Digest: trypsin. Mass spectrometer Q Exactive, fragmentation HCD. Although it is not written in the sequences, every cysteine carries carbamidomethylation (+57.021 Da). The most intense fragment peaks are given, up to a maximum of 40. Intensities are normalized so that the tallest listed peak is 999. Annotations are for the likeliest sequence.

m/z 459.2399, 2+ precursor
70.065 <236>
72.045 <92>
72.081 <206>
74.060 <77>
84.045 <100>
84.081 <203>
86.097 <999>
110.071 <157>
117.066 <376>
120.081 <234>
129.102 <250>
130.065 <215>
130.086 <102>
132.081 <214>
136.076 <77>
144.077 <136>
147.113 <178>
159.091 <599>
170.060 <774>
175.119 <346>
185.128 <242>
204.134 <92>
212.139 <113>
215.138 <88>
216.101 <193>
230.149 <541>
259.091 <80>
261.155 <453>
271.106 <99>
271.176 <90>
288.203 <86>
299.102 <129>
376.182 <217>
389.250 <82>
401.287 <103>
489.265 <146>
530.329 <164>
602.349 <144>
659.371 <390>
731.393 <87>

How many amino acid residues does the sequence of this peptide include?
8 residues.

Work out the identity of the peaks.
147.11 = y1; 204.13 = y2; 261.16 = y3; 376.18 = y4; 489.27 = y5; 602.35 = y6; 731.39 = y7; 129.10 = y1-18; 130.09 = y1-17; 84.05 = immonium E-18; 84.08 = immonium K-17; 86.10 = immonium L/I; 159.09 = immonium W

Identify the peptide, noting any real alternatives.
WEILDGGK, probability 0.99